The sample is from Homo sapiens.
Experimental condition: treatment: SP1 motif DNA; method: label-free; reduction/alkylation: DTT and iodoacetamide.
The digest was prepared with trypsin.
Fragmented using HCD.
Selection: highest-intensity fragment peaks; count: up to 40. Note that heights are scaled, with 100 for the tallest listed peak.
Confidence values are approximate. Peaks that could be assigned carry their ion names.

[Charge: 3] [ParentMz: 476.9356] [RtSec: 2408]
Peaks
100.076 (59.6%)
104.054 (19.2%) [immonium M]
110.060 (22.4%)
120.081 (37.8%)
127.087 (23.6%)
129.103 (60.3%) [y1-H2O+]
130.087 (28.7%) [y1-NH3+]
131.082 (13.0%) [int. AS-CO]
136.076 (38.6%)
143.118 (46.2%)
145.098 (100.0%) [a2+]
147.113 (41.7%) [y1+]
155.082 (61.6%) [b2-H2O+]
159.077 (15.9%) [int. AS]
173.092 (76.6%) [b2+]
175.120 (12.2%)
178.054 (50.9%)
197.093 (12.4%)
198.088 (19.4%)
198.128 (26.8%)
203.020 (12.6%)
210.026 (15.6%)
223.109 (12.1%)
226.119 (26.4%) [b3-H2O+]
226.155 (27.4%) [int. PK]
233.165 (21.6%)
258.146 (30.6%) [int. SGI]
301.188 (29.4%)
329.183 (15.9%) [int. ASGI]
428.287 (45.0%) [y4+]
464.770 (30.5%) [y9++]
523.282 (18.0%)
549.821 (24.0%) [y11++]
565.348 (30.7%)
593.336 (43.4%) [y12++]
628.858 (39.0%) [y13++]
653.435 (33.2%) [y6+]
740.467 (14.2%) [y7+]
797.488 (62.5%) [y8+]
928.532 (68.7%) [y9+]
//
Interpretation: ATASGIMGSPKPAIK
How sure: confident, 99%
Mods: none
Chemical formula: C62H109N17O19S
Share of listed intensity explained: 64%
Bonds covered: 9 of 14
From protein: Protein MCM10 homolog (MCM10, Q7L590)
Protein's organism: Homo sapiens
Order not shown by the fragments: A1-T2, G5-I6, P10-K11, P12-I14